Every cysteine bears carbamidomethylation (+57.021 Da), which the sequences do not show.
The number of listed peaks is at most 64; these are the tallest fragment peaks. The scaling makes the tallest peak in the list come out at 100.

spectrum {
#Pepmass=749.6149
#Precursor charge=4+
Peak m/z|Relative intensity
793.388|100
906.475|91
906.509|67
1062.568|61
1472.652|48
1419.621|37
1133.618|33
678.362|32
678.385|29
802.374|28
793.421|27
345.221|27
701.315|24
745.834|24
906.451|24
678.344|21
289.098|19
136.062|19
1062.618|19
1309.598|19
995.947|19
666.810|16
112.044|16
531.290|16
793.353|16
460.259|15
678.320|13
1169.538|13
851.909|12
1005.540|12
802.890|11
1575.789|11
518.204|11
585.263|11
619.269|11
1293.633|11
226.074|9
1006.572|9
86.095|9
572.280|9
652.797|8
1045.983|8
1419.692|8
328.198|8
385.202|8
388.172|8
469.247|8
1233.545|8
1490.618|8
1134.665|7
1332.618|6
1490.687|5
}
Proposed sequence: APAMM(+15.99)AGHSLGEYSALVCAGVIDFADAVR
Confidence: 50%
Close rivals: APAM(+15.99)MAGHSLGEYSALVCAGVIDFADAVR - 50%
From protein: Malonyl CoA-acyl carrier protein transacylase (fabD, Q8X8I7)
Location: 84-112
Neutral mass: 2994.430 Da
Explained peaks for the leading candidate:
y7	793.388
y8	906.475
y10	1062.568
b15-H2O	1472.652
b14	1419.621
y11	1133.618
y6	678.362
b16++	802.374
y3	345.221
b14-H2O++	701.315
b15++	745.834
internal CAG	289.098
b20++	995.947
y5	531.290
b16-H2O++	793.353
y4	460.259
b12	1169.538
b17++	851.909
y9	1005.540
b5	518.204
b12++	585.263
y12	1293.633
immonium L/I	86.095
y3-NH3	328.198
b15	1490.618

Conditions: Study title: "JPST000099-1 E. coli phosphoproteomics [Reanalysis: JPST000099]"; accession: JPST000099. The specimen is from Escherichia coli. Sample conditions: extract: phosphopeptide enrichment. The protease used was trypsin. The instrument was TripleTOF 5600.